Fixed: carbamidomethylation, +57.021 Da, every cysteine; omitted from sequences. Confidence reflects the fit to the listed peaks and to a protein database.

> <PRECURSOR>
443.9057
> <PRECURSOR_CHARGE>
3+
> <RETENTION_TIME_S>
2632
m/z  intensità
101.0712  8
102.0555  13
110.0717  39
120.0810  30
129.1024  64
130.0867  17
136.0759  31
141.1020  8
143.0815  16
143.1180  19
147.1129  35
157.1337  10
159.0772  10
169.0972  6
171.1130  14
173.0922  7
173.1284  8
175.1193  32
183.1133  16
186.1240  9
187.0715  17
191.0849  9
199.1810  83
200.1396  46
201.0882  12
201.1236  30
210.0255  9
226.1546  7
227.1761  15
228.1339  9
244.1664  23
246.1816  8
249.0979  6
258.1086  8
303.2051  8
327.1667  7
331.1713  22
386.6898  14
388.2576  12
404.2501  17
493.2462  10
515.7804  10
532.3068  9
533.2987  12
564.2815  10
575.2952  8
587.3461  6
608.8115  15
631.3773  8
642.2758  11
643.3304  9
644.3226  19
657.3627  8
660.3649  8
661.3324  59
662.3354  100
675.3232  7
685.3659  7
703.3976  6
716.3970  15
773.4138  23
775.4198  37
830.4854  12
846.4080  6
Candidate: IGEAEAQKDAGIK [probable]
Formula: C56H96N16O21
Calculated monoisotopic mass: 1328.6936 Da
Precursor mass error: +1.3 ppm
Bond coverage: 6 of 12
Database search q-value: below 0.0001
Precursor neutral mass: 1328.695 Da
Residues the ladder does not order: A4-Q7, K8-D9, A10-I12
Ions assigned:
147.1129,y1
388.2576,y4
631.3773,y6
515.7804,y10++
608.8115,y12++
171.1130,b2
129.1024,y1-H2O
130.0867,y1-NH3
143.1180,a2
101.0712,immonium Q
102.0555,immonium E

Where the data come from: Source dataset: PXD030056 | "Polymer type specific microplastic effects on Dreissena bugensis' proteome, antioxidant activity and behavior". Species sampled: Dreissena rostriformis bugensis. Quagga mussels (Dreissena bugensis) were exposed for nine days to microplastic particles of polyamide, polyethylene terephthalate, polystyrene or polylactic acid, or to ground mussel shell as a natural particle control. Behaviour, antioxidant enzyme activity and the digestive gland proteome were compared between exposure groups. Experimental condition: material: digestive gland. The protease used was trypsin. MS instrument: Q Exactive HF-X.